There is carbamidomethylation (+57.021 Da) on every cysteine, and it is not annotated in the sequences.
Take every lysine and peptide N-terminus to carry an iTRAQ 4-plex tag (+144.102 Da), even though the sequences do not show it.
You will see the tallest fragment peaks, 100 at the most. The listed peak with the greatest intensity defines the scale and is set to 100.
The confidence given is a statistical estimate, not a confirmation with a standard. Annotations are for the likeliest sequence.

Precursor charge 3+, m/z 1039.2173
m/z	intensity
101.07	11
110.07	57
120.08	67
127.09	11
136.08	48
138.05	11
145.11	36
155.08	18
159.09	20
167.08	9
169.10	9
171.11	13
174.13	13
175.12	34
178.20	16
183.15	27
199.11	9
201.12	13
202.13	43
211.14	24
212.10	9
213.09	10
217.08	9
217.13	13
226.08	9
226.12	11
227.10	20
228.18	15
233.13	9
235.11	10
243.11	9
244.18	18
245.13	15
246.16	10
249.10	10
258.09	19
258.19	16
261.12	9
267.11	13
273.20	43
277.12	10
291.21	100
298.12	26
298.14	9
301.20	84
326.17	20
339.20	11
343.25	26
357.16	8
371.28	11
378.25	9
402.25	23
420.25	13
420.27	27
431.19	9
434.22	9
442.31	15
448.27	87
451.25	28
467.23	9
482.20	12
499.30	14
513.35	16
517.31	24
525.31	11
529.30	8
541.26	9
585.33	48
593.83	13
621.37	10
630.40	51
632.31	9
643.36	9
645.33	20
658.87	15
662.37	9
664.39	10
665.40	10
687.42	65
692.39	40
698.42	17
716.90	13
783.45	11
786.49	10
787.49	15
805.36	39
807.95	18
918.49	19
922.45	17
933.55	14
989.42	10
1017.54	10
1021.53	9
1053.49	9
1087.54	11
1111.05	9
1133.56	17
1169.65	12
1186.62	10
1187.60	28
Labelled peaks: 291.21 y1 +K | 420.25 y2 +E | 630.40 y4 +PL | 687.42 y5 +G | 786.49 y6 +V | 933.55 y7 +F | 202.13 b1 +G | 301.20 b2 +V | 448.27 b3 +F | 692.39 b5 +PF | 918.49 b7 +PE | 1017.54 b8 +V | 402.25 y2-H2O | 174.13 a1 | 273.20 a2 | 420.27 a3 | 664.39 a5 | 326.17 internal PEV | 467.23 internal HELS | 482.20 internal SQHE | 541.26 internal PEVSQ | 101.07 Q immonium | 110.07 H immonium | 120.08 F immonium | 145.11 intact tag
Proposed peptide: GVFPFPEVSQHELSEINQFVGPLEK (prob. 0.99)
Modified residues: only the fixed ones
Chemical formula: C139[13C]6H219N33[15N]2O41
Theoretical neutral mass: 3114.6270 Da
Precursor error: +1.0 ppm
Share of listed intensity explained: 44%
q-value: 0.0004
From protein: Complex I assembly factor ACAD9, mitochondrial (Acad9, Q8JZN5)
Organism: Mus musculus

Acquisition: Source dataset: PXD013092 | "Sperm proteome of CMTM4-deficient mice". Origin (species): Mus musculus. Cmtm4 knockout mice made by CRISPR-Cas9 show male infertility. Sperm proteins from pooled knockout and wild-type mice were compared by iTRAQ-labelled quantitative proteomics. The sample: material: sperm; itraq mix: Cmtm4 knockout and wild type. Digestion enzyme: trypsin. Instrument = Q Exactive.